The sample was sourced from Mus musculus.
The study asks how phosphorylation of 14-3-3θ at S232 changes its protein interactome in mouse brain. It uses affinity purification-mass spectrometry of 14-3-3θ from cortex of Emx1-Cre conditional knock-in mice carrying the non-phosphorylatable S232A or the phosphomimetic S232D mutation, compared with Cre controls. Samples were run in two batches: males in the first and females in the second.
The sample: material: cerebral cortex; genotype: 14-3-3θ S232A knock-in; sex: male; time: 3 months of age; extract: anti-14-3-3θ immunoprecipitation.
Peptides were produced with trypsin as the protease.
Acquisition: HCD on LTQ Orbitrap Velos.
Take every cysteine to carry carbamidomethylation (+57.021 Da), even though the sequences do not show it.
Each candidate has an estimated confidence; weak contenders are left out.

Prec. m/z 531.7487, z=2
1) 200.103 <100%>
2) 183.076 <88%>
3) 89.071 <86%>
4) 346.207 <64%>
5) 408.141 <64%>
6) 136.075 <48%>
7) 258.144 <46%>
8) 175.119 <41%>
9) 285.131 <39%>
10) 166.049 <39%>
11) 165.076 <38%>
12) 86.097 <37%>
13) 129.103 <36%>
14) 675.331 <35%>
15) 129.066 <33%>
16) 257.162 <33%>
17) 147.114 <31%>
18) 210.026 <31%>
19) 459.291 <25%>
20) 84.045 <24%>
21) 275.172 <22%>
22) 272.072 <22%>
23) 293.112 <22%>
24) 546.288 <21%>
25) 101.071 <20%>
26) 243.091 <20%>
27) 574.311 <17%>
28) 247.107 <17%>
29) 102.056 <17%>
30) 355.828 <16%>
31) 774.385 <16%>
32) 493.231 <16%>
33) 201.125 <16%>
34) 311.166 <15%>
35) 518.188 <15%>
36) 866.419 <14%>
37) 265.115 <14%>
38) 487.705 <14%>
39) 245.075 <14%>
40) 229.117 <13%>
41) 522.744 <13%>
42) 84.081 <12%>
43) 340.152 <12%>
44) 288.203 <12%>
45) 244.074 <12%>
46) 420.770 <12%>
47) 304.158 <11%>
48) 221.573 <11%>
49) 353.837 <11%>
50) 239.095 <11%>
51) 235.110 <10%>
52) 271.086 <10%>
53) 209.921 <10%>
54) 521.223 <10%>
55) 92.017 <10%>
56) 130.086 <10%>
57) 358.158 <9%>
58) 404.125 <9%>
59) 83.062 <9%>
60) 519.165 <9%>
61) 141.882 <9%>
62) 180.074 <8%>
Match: QCVEEIER
Assignment confidence: 0.99
Mods: only the fixed ones
Intensity explained: 17%
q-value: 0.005
Neutral mass: 1061.483 Da
Order not fixed by the main ion series: Q1-V3, E5-I6
Peaks accounted for: immonium E-H2O = 84.05 | immonium L/I = 86.10 | a1 = 101.07 | immonium E = 102.06 | y1 = 175.12 | b2-H2O = 271.09 | b2-NH3 = 272.07 | y2 = 304.16 | precursor-H2O^2 = 522.74 | y4 = 546.29 | y5 = 675.33